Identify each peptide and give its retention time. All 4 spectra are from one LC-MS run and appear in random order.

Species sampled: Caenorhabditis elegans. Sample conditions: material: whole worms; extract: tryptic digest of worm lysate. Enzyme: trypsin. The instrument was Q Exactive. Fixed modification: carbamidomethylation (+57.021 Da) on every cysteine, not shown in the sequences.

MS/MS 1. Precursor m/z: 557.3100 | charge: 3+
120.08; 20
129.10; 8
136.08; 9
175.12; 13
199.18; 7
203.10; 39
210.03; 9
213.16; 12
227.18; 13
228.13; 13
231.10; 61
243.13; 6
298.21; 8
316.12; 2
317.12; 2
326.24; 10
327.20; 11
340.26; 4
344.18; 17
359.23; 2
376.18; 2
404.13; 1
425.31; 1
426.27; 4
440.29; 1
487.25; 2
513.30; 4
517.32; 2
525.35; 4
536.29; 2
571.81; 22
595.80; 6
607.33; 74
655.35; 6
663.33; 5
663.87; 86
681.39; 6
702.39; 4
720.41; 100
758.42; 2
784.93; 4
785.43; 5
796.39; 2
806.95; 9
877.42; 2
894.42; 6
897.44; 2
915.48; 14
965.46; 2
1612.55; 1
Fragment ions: {"175.12": "y1 +R", "915.48": "y8", "536.29": "y9^2 +R", "571.81": "y10^2 +A", "607.33": "y11^2 +A", "663.87": "y12^2 +L", "720.41": "y13^2 +L", "784.93": "y14^2 +E", "231.10": "b2 +TE", "344.18": "b3 +L", "203.10": "a2", "199.18": "internal-LL-28", "227.18": "internal-LL", "243.13": "internal-EL", "298.21": "internal-LLA", "785.43": "y14^2+i"}
ID: TELLAARPQMPSSLR
Match confidence: 99%
Competing matches: none
Recorded at 83.3 min

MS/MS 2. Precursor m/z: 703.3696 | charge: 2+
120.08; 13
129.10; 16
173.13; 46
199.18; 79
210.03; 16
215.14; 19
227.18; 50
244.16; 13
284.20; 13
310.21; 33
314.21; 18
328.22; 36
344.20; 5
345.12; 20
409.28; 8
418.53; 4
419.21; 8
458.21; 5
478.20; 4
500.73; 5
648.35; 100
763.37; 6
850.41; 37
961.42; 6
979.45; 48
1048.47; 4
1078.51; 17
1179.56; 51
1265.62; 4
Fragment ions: {"648.35": "y6", "763.37": "y7 +D", "850.41": "y8 +S", "979.45": "y9 +E", "1078.51": "y10 +V", "1179.56": "y11 +T", "227.18": "b2 +LI", "328.22": "b3 +T", "310.21": "b3-18", "409.28": "b4-18", "199.18": "a2", "215.14": "internal-IT", "314.21": "internal-ITV"}
ID: LITVESDPYAAAR
Match confidence: 99%
Competing matches: none
Recorded at 78.0 min

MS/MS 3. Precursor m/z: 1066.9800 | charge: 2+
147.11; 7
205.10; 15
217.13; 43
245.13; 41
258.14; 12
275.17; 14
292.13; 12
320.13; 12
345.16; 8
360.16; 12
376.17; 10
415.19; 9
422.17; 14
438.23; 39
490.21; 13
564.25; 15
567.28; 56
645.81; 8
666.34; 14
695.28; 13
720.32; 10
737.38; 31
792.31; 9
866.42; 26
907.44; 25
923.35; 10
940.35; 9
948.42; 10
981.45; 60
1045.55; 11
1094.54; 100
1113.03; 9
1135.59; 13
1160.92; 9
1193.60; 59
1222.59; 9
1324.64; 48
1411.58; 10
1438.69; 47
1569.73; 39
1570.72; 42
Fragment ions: {"147.11": "y1 +K", "275.17": "y2 +Q", "438.23": "y3 +Y", "567.28": "y4 +E", "666.34": "y5 +V", "737.38": "y6 +A", "866.42": "y7 +E", "981.45": "y8 +D", "1094.54": "y9 +I", "1193.60": "y10 +V", "1324.64": "y11 +M", "1438.69": "y12 +N", "1569.73": "y13 +M", "907.44": "y15^2 +PF", "205.10": "b2 +GF", "320.13": "b3 +D", "564.25": "b5 +PF", "695.28": "b6 +M", "258.14": "y2-17", "792.31": "b7-17", "923.35": "b8-17", "292.13": "a3", "217.13": "internal-PF-28", "245.13": "internal-PF", "345.16": "internal-NMV", "360.16": "internal-FDP", "376.17": "internal-PFM", "490.21": "internal-PFMN"}
ID: GFDPFMNMVIDEAVEYQK
Match confidence: 90%
Competing matches: none
Recorded at 177.4 min

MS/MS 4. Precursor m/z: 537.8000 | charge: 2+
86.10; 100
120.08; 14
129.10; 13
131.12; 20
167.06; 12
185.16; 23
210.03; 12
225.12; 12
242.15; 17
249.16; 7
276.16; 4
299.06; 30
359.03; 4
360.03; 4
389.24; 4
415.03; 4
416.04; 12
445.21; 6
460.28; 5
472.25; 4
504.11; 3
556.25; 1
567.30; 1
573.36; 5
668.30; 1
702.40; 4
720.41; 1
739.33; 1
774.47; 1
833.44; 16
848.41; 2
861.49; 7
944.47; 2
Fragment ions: {"276.16": "y2 +EK", "389.24": "y3 +I", "460.28": "y4 +A", "573.36": "y5 +L", "702.40": "y6 +E", "833.44": "y7 +M", "242.15": "b2 +LQ", "129.10": "y1-18", "944.47": "y8-17", "472.25": "y8-18^2", "225.12": "b2-17", "445.21": "internal-MELA", "86.10": "imm(L/I)"}
ID: LQMELAIEK
Match confidence: 99%
Competing matches: none
Recorded at 85.9 min